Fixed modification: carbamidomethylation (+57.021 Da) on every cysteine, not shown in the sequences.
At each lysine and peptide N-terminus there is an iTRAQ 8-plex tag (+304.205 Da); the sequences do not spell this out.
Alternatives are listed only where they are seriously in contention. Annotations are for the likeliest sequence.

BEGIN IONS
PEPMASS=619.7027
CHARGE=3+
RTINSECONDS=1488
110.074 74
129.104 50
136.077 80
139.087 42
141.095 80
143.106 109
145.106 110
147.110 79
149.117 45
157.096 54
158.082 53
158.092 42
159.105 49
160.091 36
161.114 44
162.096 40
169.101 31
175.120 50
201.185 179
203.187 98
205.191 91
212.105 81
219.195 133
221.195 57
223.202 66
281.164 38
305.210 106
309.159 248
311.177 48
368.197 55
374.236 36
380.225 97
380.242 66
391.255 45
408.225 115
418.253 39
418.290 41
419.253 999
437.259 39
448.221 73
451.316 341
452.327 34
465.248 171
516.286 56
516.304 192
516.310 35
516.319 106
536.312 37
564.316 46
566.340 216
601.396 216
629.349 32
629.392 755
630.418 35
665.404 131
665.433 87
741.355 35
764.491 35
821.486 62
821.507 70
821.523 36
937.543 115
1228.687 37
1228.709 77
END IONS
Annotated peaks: 157.096 = internal VG; 305.210 = whole tag; 374.236 = y4-NH3++; 391.255 = a1+; 408.225 = internal PPNV; 419.253 = b1+; 451.316 = y1+; 465.248 = internal PPNVG; 516.310 = b2+; 564.316 = internal PPNVGV; 566.340 = y2+; 601.396 = a3+; 629.392 = b3+; 665.404 = y3+; 764.491 = y4+; 821.507 = y5+; 937.543 = b6+; 1228.709 = y9+
ID: NPLPPNVGVVDK (very strong, 99%)
Elemental formula: C70[13C]14H141N21[15N]2O23; Backbone bonds with an ion: 9 of 11; Observed mass: 1856.086 Da; Order taken from the database: P4-N6

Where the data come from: The sample under study is from Felis catus. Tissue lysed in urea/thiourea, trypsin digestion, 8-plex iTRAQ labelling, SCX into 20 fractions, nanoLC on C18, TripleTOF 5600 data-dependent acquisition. Recorded for this sample: time: 7 days post-infection. The digestion used trypsin. The mass spectrometer was TripleTOF 5600.